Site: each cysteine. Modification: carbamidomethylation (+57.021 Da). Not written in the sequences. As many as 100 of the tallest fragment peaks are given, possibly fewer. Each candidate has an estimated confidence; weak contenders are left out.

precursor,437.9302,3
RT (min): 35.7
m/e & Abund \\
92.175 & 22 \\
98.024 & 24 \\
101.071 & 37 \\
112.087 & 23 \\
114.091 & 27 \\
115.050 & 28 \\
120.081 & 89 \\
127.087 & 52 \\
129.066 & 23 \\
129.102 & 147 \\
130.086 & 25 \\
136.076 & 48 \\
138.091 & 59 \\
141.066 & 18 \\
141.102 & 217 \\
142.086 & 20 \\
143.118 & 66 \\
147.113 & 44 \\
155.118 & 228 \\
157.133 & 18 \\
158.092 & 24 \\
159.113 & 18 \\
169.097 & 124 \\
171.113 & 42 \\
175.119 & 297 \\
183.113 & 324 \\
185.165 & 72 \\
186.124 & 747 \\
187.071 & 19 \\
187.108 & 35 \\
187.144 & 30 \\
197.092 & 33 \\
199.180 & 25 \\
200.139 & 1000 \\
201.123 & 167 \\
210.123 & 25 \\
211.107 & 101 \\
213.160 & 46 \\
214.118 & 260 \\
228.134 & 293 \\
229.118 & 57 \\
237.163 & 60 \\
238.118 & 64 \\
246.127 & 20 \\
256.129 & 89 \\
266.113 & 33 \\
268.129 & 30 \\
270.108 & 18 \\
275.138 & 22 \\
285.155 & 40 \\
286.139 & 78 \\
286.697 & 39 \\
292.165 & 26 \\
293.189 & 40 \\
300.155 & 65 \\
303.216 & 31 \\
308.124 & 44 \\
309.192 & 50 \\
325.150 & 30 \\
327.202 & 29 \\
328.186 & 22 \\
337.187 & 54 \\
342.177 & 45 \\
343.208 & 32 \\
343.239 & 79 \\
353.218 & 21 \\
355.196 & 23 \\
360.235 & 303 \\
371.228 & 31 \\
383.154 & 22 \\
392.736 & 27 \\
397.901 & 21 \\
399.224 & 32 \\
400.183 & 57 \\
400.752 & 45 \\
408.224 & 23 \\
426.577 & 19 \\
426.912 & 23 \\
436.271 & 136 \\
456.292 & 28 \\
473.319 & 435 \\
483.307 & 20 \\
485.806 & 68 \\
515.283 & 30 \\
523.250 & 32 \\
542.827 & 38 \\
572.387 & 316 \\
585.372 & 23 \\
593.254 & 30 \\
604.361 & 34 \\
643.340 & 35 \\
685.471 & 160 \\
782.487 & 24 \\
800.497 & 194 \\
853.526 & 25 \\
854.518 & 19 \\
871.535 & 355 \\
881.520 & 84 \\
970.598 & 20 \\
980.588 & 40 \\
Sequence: NLNVADIVLGKR
ID confidence: 0.99
Modifications: none
Molecular formula: C57H102N18O17
Error: +1.3 ppm
Matched intensity: 69%
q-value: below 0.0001
Protein match: Exported protein (VSAL_II0383, B6ER07)
Residues: 120-131
Species: Aliivibrio salmonicida
Neutral mass: 1310.769 Da
Identified fragments: 200.139 = a(2), 186.124 = internal GK, 473.319 = y(4), 871.535 = y(8), 572.387 = y(5), 360.235 = y(3), 175.119 = y(1), 228.134 = b(2), 214.118 = internal NV, 800.497 = y(7), 201.123 = internal DI-CO, 685.471 = y(6), 436.271 = y(8)(2+), 211.107 = b(2)-NH3, 343.239 = y(6)(2+), 286.139 = internal VAD, 185.165 = internal IV-CO, 485.806 = y(9)(2+), 143.118 = internal VA-CO, 300.155 = internal ADI, 237.163 = y(4)(2+), 229.118 = internal DI, 400.183 = internal NVAD, 213.160 = internal IV, 400.752 = y(7)(2+), 342.177 = b(3), 171.113 = internal VA, 285.155 = internal NVA, 286.697 = y(5)(2+), 542.827 = y(10)(2+), 343.208 = y(3)-NH3, 399.224 = internal VADI, 303.216 = y(2), 325.150 = b(3)-NH3, 327.202 = internal LNV, 456.292 = y(4)-NH3, 210.123 = b(2)-H2O, 853.526 = y(8)-H2O, 782.487 = y(7)-H2O, 158.092 = y(1)-NH3, 112.087 = R-NH3 immonium, 328.186 = internal DIV, 970.598 = y(9), 187.071 = internal AD

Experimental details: The material is from Aliivibrio salmonicida LFI1238. Recorded for this sample: strain: LFI1238; medium: minimal medium with 1% beta-chitin as sole carbon source; time: mid-exponential phase. The enzyme used for digestion was trypsin. Instrument and fragmentation method: Q Exactive, HCD.